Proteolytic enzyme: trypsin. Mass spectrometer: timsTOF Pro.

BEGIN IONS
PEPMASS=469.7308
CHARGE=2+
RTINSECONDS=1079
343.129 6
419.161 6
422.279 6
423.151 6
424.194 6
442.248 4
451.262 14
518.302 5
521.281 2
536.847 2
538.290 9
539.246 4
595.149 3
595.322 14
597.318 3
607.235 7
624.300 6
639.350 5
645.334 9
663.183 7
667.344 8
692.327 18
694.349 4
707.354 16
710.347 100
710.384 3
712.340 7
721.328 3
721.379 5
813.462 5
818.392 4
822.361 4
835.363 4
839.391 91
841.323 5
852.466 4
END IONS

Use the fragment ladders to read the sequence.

The precursor ion at m/z 469.7308 carries charge 2+, so its neutral mass is 937.447 Da.

y-ion series, C-terminus onward, starting at 19.018 (water plus a proton):
y 451.262: +432.244 = a stretch of undetermined residues
y 538.290: +87.028 = S
y 595.322: +57.032 = G
y 710.347: +115.025 = D
y 839.391: +129.044 = E
Mass difference, last y ion to MH+: 99.06 = V

Together the steps give VEDGS<gap 432.244>, with each open stretch written as its mass.

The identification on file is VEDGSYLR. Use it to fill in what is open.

432.244 = YLR (calculated 432.249)
Total: 937.451 Da calculated, 937.447 Da from the precursor.

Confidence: 99%
Interpreted peaks: y6 (710.347) | y7 (839.391) | y6-H2O (692.327) | y3 (451.262) | y5 (595.322) | y4 (538.290) | int(DGSY) (423.151) | y7-NH3 (822.361) | y4-NH3 (521.281)